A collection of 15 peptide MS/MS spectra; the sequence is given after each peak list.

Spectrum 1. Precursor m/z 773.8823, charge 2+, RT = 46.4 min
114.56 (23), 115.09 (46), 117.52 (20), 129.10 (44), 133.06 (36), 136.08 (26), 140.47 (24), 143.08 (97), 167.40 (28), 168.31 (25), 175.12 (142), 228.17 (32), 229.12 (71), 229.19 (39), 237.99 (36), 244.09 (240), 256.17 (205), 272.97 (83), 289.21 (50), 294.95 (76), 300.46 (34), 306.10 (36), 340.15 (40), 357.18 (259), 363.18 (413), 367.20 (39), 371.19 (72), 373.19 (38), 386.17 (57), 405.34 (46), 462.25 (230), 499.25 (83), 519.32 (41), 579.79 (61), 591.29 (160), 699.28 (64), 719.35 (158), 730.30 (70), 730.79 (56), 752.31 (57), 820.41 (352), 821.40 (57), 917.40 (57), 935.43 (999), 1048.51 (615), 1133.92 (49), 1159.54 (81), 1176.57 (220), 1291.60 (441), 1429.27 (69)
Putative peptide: [+43.0058]-AIDRLDTQEVGMR [90%]
Mass error: -4.5 ppm
Measured neutral mass: 1545.750 Da
Ions assigned: {"175.12": "y1", "363.18": "y3", "462.25": "y4", "591.29": "y5", "719.35": "y6", "935.43": "y8", "1048.51": "y9", "229.12": "int(ID)", "357.18": "int(QEV)"}

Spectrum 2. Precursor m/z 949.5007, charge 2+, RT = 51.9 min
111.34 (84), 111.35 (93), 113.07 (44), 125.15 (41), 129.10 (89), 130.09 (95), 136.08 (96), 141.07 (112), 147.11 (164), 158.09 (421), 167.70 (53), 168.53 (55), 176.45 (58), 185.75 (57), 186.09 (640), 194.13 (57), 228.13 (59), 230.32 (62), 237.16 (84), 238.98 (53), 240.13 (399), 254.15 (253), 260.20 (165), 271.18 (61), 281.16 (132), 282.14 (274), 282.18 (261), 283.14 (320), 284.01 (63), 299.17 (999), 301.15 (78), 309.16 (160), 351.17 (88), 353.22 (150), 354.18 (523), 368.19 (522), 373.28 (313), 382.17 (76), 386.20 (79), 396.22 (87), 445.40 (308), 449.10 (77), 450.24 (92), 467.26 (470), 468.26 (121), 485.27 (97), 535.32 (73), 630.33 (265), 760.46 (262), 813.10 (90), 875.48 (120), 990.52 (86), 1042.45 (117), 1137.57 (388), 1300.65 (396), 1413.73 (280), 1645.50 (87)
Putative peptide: NAISVLYFDDSSNVILK [99%]
Mass error: +1.9 ppm
Measured neutral mass: 1896.987 Da
Ions assigned: {"147.11": "y1", "260.20": "y2", "373.28": "y3", "760.46": "y7", "875.48": "y8", "990.52": "y9", "1137.57": "y10", "1300.65": "y11", "1413.73": "y12", "186.09": "b2", "299.17": "b3", "386.20": "b4", "485.27": "b5", "129.10": "y1-H2O", "130.09": "y1-NH3", "281.16": "b3-H2O", "282.14": "b3-NH3", "368.19": "b4-H2O", "467.26": "b5-H2O", "158.09": "a2", "271.18": "a3", "283.14": "int(SNV-H2O)", "301.15": "int(SNV)", "136.08": "imm(Y)"}

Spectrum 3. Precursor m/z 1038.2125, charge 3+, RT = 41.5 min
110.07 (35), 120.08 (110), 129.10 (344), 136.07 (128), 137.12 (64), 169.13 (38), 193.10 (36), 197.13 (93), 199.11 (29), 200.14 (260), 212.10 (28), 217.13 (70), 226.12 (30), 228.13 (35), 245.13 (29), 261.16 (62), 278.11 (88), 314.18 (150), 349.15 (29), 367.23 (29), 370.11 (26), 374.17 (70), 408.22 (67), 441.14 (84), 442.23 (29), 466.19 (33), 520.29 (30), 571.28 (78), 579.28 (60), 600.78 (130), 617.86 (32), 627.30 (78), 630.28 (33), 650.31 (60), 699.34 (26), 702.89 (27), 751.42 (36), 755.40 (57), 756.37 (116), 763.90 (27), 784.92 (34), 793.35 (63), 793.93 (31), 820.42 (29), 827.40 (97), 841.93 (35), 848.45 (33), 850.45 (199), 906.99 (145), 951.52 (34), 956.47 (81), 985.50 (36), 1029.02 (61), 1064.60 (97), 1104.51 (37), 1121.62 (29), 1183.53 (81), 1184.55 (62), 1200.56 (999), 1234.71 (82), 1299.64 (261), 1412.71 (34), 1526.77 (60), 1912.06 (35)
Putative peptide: AKNPTDKPVIGISTYNIVPFEAGQYFNK as its M+1 isotope [90%]
Measured neutral mass: 3111.616 Da (M+1 peak)
Ions assigned: {"261.16": "y2", "408.22": "y3", "571.28": "y4", "699.34": "y5", "756.37": "y6", "827.40": "y7", "1200.56": "y10", "600.78": "y10²⁺", "1299.64": "y11", "650.31": "y11²⁺", "1412.71": "y12", "1526.77": "y13", "200.14": "b2", "314.18": "b3", "627.30": "b6", "755.40": "b7", "951.52": "b9", "1064.60": "b10", "1121.62": "b11", "1234.71": "b12", "617.86": "b12²⁺", "850.45": "b16²⁺", "906.99": "b17²⁺", "1912.06": "b18", "129.10": "y1-H2O", "1183.53": "y10-NH3", "702.89": "b14-H2O²⁺", "784.92": "b15-NH3²⁺", "841.93": "b16-NH3²⁺", "169.13": "int(PV-CO)", "197.13": "int(PV)", "199.11": "int(PT)", "212.10": "int(NP)", "217.13": "int(PF-CO)", "228.13": "int(NI)", "245.13": "int(PF)", "278.11": "int(YN)", "349.15": "int(GQY)", "367.23": "int(PVIG)", "374.17": "int(PFE)", "442.23": "int(PTDK)", "466.19": "int(STYN)", "630.28": "int(PFEAGQ)", "120.08": "imm(F)", "136.07": "imm(Y)"}

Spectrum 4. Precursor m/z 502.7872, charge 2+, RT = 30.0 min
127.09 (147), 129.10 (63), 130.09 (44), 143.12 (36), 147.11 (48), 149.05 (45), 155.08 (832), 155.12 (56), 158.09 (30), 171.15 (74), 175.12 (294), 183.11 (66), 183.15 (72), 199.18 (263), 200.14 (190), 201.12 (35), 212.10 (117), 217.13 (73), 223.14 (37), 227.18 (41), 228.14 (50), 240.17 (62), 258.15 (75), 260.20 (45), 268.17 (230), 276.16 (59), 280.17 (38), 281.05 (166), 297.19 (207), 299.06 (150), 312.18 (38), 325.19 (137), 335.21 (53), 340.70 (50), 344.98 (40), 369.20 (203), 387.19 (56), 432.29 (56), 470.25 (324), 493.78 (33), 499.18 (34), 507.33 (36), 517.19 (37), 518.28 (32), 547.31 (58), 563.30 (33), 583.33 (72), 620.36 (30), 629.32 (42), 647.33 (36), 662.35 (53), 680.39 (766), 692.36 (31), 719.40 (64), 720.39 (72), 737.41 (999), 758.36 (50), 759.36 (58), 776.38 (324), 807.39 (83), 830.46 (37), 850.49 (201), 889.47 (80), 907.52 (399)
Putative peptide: PGLGPITGHR [99%]
Mass error: +3.5 ppm
Measured neutral mass: 1003.560 Da
Ions assigned: {"175.12": "y1", "312.18": "y2", "369.20": "y3", "470.25": "y4", "583.33": "y5", "680.39": "y6", "340.70": "y6²⁺", "737.41": "y7", "850.49": "y8", "907.52": "y9", "155.08": "b2", "268.17": "b3", "325.19": "b4", "830.46": "b9", "158.09": "y1-NH3", "719.40": "y7-H2O", "720.39": "y7-NH3", "127.09": "a2", "240.17": "a3", "297.19": "a4", "493.78": "parent-H2O²⁺", "228.14": "int(GLG)"}

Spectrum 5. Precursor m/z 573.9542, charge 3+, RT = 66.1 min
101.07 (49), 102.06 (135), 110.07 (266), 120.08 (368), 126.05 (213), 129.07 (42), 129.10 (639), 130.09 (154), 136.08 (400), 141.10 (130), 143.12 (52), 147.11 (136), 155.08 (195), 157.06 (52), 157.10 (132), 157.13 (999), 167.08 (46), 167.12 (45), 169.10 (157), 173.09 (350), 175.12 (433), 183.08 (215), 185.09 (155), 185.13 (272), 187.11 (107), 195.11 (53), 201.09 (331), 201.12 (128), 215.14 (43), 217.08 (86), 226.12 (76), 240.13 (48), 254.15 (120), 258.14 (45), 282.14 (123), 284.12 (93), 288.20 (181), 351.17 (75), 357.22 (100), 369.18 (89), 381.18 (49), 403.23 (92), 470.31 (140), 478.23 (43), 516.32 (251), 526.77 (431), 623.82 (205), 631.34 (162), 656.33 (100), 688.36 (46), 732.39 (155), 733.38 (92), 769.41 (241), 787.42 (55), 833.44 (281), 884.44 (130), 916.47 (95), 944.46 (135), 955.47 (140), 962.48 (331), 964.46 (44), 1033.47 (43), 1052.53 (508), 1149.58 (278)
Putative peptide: EAVSSPPPADLC[+57.0215]HALR [99%]
Mass error: -0.1 ppm
Measured neutral mass: 1718.841 Da
Ions assigned: {"175.12": "y1", "288.20": "y2", "656.33": "y5", "769.41": "y6", "884.44": "y7", "955.47": "y8", "1052.53": "y9", "526.77": "y9²⁺", "1149.58": "y10", "623.82": "y11²⁺", "201.09": "b2", "183.08": "b2-H2O", "282.14": "b3-H2O", "369.18": "b4-H2O", "102.06": "a1", "173.09": "a2", "240.13": "int(AVS-H2O)", "258.14": "int(AVS)", "284.12": "int(PAD)", "381.18": "int(PPAD)", "110.07": "imm(H)"}

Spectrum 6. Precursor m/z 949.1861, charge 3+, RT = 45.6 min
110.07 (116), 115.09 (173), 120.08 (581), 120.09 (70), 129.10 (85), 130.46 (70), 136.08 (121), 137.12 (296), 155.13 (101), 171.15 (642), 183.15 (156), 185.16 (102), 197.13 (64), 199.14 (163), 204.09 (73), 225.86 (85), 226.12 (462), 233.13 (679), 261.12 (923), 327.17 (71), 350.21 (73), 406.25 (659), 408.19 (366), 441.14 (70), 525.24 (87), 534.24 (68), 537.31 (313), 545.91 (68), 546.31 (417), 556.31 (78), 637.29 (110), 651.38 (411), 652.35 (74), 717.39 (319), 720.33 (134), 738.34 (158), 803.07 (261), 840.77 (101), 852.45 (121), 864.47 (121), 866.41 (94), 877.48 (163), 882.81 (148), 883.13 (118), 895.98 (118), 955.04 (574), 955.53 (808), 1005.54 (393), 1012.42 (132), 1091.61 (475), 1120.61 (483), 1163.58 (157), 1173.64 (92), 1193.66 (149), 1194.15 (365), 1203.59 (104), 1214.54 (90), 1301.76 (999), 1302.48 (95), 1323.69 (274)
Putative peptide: VVPYFTQTPYSFLPLPTIKDAYRK as its M+1 isotope [90%]
Measured neutral mass: 2844.536 Da (M+1 peak)
Ions assigned: {"537.31": "y4", "1091.61": "y9", "546.31": "y9²⁺", "1301.76": "y11", "651.38": "y11²⁺", "955.04": "y16²⁺", "1005.54": "y17²⁺", "1193.66": "y20²⁺", "1323.69": "y22²⁺", "199.14": "b2", "129.10": "y1-H2O", "171.15": "a2", "327.17": "int(QTP)", "408.19": "int(PYF)", "637.29": "int(PYFTQ)", "738.34": "int(PYFTQT)", "120.08": "imm(F)", "136.08": "imm(Y)"}

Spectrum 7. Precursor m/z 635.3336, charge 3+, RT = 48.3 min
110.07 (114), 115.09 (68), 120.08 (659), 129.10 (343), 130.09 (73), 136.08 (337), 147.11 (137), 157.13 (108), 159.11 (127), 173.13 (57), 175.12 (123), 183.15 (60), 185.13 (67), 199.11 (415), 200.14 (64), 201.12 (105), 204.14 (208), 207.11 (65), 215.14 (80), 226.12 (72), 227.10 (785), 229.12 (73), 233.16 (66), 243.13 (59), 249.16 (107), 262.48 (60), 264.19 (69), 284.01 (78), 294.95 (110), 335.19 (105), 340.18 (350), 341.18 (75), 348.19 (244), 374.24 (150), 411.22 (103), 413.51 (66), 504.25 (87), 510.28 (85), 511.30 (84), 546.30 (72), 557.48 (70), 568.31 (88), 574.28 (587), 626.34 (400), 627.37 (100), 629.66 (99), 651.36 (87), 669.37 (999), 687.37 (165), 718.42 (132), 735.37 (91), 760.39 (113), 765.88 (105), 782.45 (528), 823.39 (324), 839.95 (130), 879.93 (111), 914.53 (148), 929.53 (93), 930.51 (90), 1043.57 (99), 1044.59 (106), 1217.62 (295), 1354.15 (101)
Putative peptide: PELAYISSNFITGHGIGK [99%]
Mass error: -2.6 ppm
Measured neutral mass: 1902.979 Da
Ions assigned: {"147.11": "y1", "204.14": "y2", "159.11": "y3²⁺", "374.24": "y4", "511.30": "y5", "568.31": "y6", "669.37": "y7", "335.19": "y7²⁺", "782.45": "y8", "929.53": "y9", "1043.57": "y10", "1217.62": "y12", "227.10": "b2", "340.18": "b3", "411.22": "b4", "574.28": "b5", "687.37": "b6", "765.88": "b14²⁺", "129.10": "y1-H2O", "130.09": "y1-NH3", "651.36": "y7-H2O", "199.11": "a2", "629.66": "parent-NH3³⁺", "157.13": "int(LA-CO)", "173.13": "int(IS-CO)", "185.13": "int(LA)", "201.12": "int(IS)", "215.14": "int(IT)", "243.13": "int(EL)", "348.19": "int(LAY)", "110.07": "imm(H)", "120.08": "imm(F)", "136.08": "imm(Y)"}

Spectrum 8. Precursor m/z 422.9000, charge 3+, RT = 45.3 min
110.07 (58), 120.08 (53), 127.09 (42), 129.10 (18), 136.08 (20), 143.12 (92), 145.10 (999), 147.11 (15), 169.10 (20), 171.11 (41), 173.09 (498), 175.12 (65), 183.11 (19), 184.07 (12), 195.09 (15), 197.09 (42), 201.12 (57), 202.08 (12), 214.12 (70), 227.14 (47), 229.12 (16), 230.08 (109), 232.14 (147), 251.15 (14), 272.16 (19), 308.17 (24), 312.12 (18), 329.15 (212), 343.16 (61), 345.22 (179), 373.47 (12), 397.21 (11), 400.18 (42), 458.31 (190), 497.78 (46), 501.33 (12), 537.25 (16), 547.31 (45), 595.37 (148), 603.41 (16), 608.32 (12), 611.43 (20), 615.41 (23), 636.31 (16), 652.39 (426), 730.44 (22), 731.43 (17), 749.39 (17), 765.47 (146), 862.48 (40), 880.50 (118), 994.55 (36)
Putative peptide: TAVNDLGHLLGR as its M+1 isotope [90%]
Measured neutral mass: 1265.678 Da (M+1 peak)
Ions assigned: {"175.12": "y1", "232.14": "y2", "345.22": "y3", "458.31": "y4", "595.37": "y5", "652.39": "y6", "765.47": "y7", "880.50": "y8", "497.78": "y9²⁺", "547.31": "y10²⁺", "173.09": "b2", "272.16": "b3", "862.48": "y8-H2O", "145.10": "a2", "143.12": "int(AV-CO)", "171.11": "int(AV)", "195.09": "int(GH)", "201.12": "int(DL-CO)", "202.08": "int(ND-CO)", "214.12": "int(VN)", "229.12": "int(DL)", "230.08": "int(ND)", "251.15": "int(HL)", "308.17": "int(LGH)", "329.15": "int(VND)", "343.16": "int(NDL)", "400.18": "int(AVND)", "110.07": "imm(H)"}

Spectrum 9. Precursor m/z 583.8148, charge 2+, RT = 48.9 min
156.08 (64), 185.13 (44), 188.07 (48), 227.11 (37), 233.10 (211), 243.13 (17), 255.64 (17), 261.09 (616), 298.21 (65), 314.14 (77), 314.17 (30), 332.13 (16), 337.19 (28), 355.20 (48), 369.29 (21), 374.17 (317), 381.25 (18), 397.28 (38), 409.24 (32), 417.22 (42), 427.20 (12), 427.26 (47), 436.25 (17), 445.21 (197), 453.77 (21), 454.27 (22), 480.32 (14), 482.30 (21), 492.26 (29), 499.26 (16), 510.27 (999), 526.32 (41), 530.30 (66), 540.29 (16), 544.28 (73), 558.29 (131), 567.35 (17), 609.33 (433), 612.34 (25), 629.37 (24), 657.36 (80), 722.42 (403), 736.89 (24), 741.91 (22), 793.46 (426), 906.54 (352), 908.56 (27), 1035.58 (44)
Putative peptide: MELALVPVSAH [99%]
Mass error: -1.3 ppm
Measured neutral mass: 1165.615 Da
Ions assigned: {"156.08": "y1", "227.11": "y2", "510.27": "y5", "255.64": "y5²⁺", "609.33": "y6", "722.42": "y7", "793.46": "y8", "906.54": "y9", "453.77": "y9²⁺", "1035.58": "y10", "261.09": "b2", "374.17": "b3", "445.21": "b4", "558.29": "b5", "657.36": "b6", "492.26": "y5-H2O", "427.20": "b4-H2O", "540.29": "b5-H2O", "233.10": "a2", "417.22": "a4", "530.30": "a5", "629.37": "a6", "185.13": "int(LA)", "243.13": "int(EL)", "298.21": "int(LAL)", "314.17": "int(ELA)", "355.20": "int(PVSA)", "381.25": "int(ALVP)", "397.28": "int(LALV)", "427.26": "int(ELAL)"}

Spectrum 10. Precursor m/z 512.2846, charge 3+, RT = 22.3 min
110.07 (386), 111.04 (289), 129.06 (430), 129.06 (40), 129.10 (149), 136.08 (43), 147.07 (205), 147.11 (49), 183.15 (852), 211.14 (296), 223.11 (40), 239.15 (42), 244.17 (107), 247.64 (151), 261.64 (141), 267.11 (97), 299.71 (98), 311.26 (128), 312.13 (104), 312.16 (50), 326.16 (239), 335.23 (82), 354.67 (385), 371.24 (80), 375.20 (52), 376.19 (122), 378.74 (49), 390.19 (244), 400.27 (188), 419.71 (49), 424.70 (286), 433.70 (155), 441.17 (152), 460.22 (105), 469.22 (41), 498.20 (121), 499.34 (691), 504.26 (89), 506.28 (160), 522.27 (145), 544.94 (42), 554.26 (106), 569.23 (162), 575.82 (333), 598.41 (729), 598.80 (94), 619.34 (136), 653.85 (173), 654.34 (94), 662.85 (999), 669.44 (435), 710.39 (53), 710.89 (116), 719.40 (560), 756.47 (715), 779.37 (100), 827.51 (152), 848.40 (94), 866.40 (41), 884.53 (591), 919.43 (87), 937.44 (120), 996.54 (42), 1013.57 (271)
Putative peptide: PLSSHEGASAVVRPK [99%]
Mass error: +3.7 ppm
Measured neutral mass: 1533.832 Da
Ions assigned: {"147.11": "y1", "244.17": "y2", "400.27": "y3", "499.34": "y4", "598.41": "y5", "299.71": "y5²⁺", "669.44": "y6", "335.23": "y6²⁺", "756.47": "y7", "378.74": "y7²⁺", "827.51": "y8", "884.53": "y9", "1013.57": "y10", "575.82": "y11²⁺", "619.34": "y12²⁺", "662.85": "y13²⁺", "719.40": "y14²⁺", "211.14": "b2", "522.27": "b5", "261.64": "b5²⁺", "326.16": "b6²⁺", "354.67": "b7²⁺", "779.37": "b8", "390.19": "b8²⁺", "866.40": "b9", "433.70": "b9²⁺", "937.44": "b10", "129.10": "y1-H2O", "653.85": "y13-H2O²⁺", "654.34": "y13-NH3²⁺", "710.39": "y14-H2O²⁺", "710.89": "y14-NH3²⁺", "504.26": "b5-H2O", "848.40": "b9-H2O", "424.70": "b9-H2O²⁺", "919.43": "b10-H2O", "460.22": "b10-H2O²⁺", "183.15": "a2", "506.28": "parent-H2O³⁺", "129.06": "int(GA)", "267.11": "int(HE)", "312.13": "int(SSH)", "441.17": "int(SSHE)", "110.07": "imm(H)"}

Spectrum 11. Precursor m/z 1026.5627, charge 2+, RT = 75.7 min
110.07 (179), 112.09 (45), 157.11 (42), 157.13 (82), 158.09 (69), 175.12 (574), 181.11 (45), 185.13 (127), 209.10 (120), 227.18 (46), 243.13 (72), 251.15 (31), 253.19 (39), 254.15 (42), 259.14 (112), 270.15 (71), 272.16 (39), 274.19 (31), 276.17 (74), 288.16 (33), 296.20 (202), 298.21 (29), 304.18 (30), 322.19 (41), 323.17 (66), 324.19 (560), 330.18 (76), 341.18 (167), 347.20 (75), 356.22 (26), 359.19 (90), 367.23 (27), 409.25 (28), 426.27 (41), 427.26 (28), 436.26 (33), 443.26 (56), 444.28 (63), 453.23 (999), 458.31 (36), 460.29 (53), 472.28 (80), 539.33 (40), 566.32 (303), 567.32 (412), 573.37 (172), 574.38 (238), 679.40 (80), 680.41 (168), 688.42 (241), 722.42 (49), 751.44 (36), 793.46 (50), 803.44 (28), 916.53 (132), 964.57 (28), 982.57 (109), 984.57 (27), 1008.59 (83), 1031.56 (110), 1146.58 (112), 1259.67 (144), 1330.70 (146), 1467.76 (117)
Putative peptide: ALSSLIHALDDLDMVAIVR [99%]
Mass error: +1.1 ppm
Measured neutral mass: 2051.111 Da
Ions assigned: {"175.12": "y1", "274.19": "y2", "458.31": "y4", "688.42": "y6", "803.44": "y7", "916.53": "y8", "1031.56": "y9", "1146.58": "y10", "1259.67": "y11", "1330.70": "y12", "1467.76": "y13", "185.13": "b2", "272.16": "b3", "359.19": "b4", "472.28": "b5", "722.42": "b7", "793.46": "b8", "157.11": "y1-H2O", "158.09": "y1-NH3", "254.15": "b3-H2O", "341.18": "b4-H2O", "157.13": "a2", "444.28": "a5", "270.15": "int(LSS-H2O)", "288.16": "int(LSS)", "322.19": "int(IHA)", "110.07": "imm(H)", "112.09": "imm(R-NH3)"}

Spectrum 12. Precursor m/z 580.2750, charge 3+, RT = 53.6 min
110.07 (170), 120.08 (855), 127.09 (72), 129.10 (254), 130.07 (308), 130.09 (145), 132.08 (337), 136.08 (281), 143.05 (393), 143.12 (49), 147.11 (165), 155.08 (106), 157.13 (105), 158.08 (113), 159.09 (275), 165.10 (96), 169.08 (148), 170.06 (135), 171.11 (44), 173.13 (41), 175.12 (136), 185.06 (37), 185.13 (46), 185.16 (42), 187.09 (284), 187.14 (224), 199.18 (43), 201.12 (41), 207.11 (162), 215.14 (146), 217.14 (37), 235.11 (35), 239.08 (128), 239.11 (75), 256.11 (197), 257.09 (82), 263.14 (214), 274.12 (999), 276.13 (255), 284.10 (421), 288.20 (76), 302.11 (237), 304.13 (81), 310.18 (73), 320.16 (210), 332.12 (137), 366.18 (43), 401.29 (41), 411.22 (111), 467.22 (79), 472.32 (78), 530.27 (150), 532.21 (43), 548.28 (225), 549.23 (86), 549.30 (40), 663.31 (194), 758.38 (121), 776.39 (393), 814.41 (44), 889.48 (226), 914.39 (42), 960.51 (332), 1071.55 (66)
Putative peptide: DWDSFQAILDHTYK [99%]
Mass error: +1.9 ppm
Measured neutral mass: 1737.803 Da
Ions assigned: {"147.11": "y1", "310.18": "y2", "411.22": "y3", "548.28": "y4", "663.31": "y5", "776.39": "y6", "889.48": "y7", "960.51": "y8", "302.11": "b2", "129.10": "y1-H2O", "130.09": "y1-NH3", "530.27": "y4-H2O", "758.38": "y6-H2O", "1071.55": "y9-NH3", "284.10": "b2-H2O", "274.12": "a2", "157.13": "int(AI-CO)", "185.13": "int(AI)", "207.11": "int(SF-CO)", "235.11": "int(SF)", "239.11": "int(HT)", "276.13": "int(FQ)", "366.18": "int(LDH)", "467.22": "int(LDHT)", "110.07": "imm(H)", "120.08": "imm(F)", "136.08": "imm(Y)", "159.09": "imm(W)"}

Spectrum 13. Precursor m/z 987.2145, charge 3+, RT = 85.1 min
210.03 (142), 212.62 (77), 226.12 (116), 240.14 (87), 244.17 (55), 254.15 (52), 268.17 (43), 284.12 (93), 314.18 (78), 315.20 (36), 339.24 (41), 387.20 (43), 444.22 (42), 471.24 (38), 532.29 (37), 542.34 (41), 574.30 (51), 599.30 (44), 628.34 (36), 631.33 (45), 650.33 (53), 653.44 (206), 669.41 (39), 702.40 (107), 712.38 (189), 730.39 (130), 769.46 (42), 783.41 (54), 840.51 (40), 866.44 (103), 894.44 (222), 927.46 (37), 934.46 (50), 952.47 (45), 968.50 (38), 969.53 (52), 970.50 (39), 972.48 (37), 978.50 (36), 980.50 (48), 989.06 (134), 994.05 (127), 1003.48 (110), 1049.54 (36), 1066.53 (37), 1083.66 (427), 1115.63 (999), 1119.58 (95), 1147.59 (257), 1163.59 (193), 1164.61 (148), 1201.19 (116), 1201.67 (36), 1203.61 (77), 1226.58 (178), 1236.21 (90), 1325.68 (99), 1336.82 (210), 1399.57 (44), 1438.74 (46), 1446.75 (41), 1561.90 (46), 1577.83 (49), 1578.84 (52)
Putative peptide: GVGGAFAGIPGVGPFGGPQPGVPLGYPIKAPK [90%]
Mass error: +3.3 ppm
Measured neutral mass: 2958.622 Da
Ions assigned: {"244.17": "y2", "315.20": "y3", "653.44": "y6", "1083.66": "y10", "542.34": "y10²⁺", "1336.82": "y13", "1561.90": "y15", "989.06": "y20²⁺", "1115.63": "y23²⁺", "1236.21": "y26²⁺", "730.39": "b9", "471.24": "b6-H2O", "599.30": "b8-H2O", "712.38": "b9-H2O", "1119.58": "b14-H2O", "702.40": "a9", "226.12": "int(PQ)", "254.15": "int(PGV)", "268.17": "int(GIP)", "339.24": "int(PIK)"}

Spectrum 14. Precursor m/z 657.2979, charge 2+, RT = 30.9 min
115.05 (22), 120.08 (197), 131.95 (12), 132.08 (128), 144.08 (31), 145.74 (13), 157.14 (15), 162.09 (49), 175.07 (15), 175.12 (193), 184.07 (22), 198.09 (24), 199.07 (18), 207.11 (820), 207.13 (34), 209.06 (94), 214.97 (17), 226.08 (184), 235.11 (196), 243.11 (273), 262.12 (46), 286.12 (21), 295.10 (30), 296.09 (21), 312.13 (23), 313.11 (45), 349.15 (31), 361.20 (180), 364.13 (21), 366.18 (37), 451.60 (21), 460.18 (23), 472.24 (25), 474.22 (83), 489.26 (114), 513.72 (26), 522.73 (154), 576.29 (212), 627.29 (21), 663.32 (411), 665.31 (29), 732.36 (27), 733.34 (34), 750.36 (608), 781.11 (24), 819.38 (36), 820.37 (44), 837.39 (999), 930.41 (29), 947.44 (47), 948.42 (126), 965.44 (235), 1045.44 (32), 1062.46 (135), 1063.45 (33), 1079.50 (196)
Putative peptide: SFNQSSSSQWR [99%]
Mass error: +1.2 ppm
Measured neutral mass: 1312.581 Da
Ions assigned: {"175.12": "y1", "361.20": "y2", "489.26": "y3", "576.29": "y4", "663.32": "y5", "750.36": "y6", "837.39": "y7", "965.44": "y8", "1079.50": "y9", "235.11": "b2", "349.15": "b3", "819.38": "y7-H2O", "947.44": "y8-H2O", "948.42": "y8-NH3", "474.22": "y8-H2O²⁺", "1062.46": "y9-NH3", "460.18": "b4-NH3", "207.11": "a2", "175.07": "int(SS)", "243.11": "int(NQ)", "262.12": "int(FN)", "120.08": "imm(F)"}

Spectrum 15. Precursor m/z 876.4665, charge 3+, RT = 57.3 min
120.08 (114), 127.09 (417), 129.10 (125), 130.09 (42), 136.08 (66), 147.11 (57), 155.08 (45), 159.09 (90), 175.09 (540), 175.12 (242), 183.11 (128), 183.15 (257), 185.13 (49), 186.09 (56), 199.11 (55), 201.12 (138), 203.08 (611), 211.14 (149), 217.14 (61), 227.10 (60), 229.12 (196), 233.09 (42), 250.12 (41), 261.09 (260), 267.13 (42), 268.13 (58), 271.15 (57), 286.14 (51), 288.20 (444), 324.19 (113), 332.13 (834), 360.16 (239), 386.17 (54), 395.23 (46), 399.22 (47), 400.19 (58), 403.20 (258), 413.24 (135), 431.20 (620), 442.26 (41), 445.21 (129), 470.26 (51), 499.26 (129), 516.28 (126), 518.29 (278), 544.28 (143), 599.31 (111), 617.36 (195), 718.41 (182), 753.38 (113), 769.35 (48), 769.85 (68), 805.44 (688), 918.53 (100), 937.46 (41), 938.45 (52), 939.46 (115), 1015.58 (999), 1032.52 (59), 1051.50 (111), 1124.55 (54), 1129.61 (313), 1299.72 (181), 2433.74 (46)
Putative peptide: AMEVIPSTLAENAGLNPISTVTELR as its M+1 isotope [90%]
Measured neutral mass: 2626.378 Da (M+1 peak)
Ions assigned: {"175.12": "y1", "288.20": "y2", "518.29": "y4", "617.36": "y5", "718.41": "y6", "805.44": "y7", "918.53": "y8", "1015.58": "y9", "1299.72": "y12", "203.08": "b2", "332.13": "b3", "431.20": "b4", "544.28": "b5", "175.09": "a2", "403.20": "a4", "516.28": "a5", "183.11": "int(IS-H2O)", "183.15": "int(IP-CO)", "185.13": "int(LA)", "186.09": "int(NA)", "201.12": "int(IS)", "211.14": "int(IP)", "229.12": "int(EV)", "233.09": "int(ME-CO)", "261.09": "int(ME)", "268.13": "int(PST-H2O)", "286.14": "int(PST)", "360.16": "int(MEV)", "399.22": "int(IPST)", "470.26": "int(PSTLA)", "599.31": "int(PSTLAE)"}

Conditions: The sample under study is from Homo sapiens. Fragmentation mode: HCD.